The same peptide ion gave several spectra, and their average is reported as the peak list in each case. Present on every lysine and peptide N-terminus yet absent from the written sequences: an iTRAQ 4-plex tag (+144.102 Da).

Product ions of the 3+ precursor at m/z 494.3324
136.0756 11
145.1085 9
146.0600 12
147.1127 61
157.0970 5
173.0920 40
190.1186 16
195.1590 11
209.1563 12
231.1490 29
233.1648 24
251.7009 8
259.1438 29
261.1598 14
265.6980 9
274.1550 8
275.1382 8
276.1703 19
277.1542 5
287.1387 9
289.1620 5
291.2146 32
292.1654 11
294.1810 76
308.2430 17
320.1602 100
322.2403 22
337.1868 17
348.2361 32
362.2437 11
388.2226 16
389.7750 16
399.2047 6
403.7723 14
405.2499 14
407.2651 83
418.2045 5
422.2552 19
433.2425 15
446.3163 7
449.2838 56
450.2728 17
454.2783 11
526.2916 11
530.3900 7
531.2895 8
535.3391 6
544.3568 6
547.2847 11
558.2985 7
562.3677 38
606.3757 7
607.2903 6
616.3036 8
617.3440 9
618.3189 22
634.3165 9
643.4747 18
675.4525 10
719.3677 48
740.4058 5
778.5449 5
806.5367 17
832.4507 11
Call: KLLYILTGK, secure, 99%
PTMs: only the fixed ones
Molecular formula: C63[13C]9H125N14[15N]3O15
Theoretical neutral mass: 1479.9754 Da
Cleavages seen: 8 of 8
Fragment assignments: 136.0756: imm. Y, 145.1085: tag ion, 209.1563: b1 2+, 265.6980: b2 2+, 291.2146: y1, 322.2403: b3 2+, 348.2361: y2, 403.7723: b4 2+, 449.2838: y3, 530.3900: b2, 544.3568: y4-H2O, 562.3677: y4, 643.4747: b3, 675.4525: y5, 778.5449: a4, 806.5367: b4

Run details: Sample species: Plasmodium falciparum. Fragmentation type: HCD.